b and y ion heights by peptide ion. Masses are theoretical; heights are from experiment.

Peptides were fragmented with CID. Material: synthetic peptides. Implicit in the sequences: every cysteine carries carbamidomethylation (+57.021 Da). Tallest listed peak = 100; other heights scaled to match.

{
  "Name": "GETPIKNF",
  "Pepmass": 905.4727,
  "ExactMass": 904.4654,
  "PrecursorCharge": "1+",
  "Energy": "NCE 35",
  "msms": [[280.129, 4.0, "y2"], [385.172, 1.0, "b4"], [408.224, 34.0, "y3"], [498.256, 17.0, "b5"], [521.308, 3.0, "y4"], [618.361, 100.0, "y5"], [626.351, 11.0, "b6"], [719.409, 83.0, "y6"], [740.394, 56.0, "b7"], [848.451, 1.0, "y7"]]
}

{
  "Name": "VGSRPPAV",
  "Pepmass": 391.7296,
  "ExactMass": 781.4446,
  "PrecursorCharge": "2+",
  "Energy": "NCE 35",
  "msms": [[118.086, 2.0, "y1"], [157.097, 6.0, "b2"], [286.176, 1.0, "y3"], [297.672, 3.0, "b6 2+"], [313.685, 18.0, "y6 2+"], [333.190, 16.0, "b7 2+"], [342.195, 6.0, "y7 2+"], [383.229, 100.0, "y4"], [400.230, 6.0, "b4"], [497.283, 1.0, "b5"], [539.330, 2.0, "y5"], [626.362, 18.0, "y6"], [665.373, 13.0, "b7"], [683.383, 18.0, "y7"]]
}

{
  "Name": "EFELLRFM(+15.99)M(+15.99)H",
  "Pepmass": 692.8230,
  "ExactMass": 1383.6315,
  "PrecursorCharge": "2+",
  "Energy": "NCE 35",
  "msms": [[303.112, 7.7, "y2"], [406.161, 15.4, "b3"], [490.246, 23.1, "y7 2+"], [519.245, 7.7, "b4"], [554.768, 30.8, "y8 2+"], [597.216, 30.8, "y4"], [628.302, 100.0, "y9 2+"], [753.317, 38.5, "y5"], [788.430, 30.8, "b6"], [866.401, 30.8, "y6"], [935.499, 15.4, "b7"], [979.485, 15.4, "y7"], [1082.534, 23.1, "b8"], [1108.528, 7.7, "y8"], [1229.569, 38.5, "b9"]]
}

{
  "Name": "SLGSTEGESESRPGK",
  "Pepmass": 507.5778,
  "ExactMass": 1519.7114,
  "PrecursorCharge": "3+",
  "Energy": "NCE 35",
  "msms": [[201.123, 5.0, "b2"], [380.701, 2.0, "y7 2+"], [588.778, 2.0, "y11 2+"], [632.289, 2.0, "b7"], [660.805, 100.0, "y13 2+"]]
}

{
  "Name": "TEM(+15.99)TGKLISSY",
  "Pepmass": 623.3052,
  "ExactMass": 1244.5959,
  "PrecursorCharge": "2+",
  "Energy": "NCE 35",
  "msms": [[182.081, 14.0, "y1"], [231.098, 14.0, "b2"], [269.113, 21.0, "y2"], [355.708, 1.0, "y6 2+"], [356.145, 35.0, "y3"], [378.133, 7.0, "b3"], [434.742, 3.0, "y8 2+"], [445.736, 3.0, "b8 2+"], [469.229, 8.0, "y4"], [479.181, 9.0, "b4"], [489.252, 5.0, "b9 2+"], [508.260, 87.0, "y9 2+"], [532.768, 63.0, "b10 2+"], [536.202, 3.0, "b5"], [572.781, 5.0, "y10 2+"], [582.313, 11.0, "y5"], [664.297, 7.0, "b6"], [710.408, 4.0, "y6"], [767.430, 18.0, "y7"], [777.381, 15.0, "b7"], [868.477, 22.0, "y8"], [890.465, 100.0, "b8"], [977.497, 28.0, "b9"], [1015.513, 28.0, "y9"], [1064.529, 28.0, "b10"]]
}

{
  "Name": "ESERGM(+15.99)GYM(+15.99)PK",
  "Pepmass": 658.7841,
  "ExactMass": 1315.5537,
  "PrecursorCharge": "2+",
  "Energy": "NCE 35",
  "msms": [[244.166, 17.0, "y2"], [391.201, 4.0, "y3"], [463.687, 1.0, "b8 2+"], [486.225, 10.0, "y8 2+"], [502.226, 3.0, "b4"], [537.205, 3.0, "b9 2+"], [550.747, 3.0, "y9 2+"], [554.264, 2.0, "y4"], [585.731, 25.0, "b10 2+"], [594.263, 100.0, "y10 2+"], [611.286, 6.0, "y5"], [706.282, 2.0, "b6"], [815.343, 4.0, "y7"], [926.367, 8.0, "b8"], [1073.403, 43.0, "b9"]]
}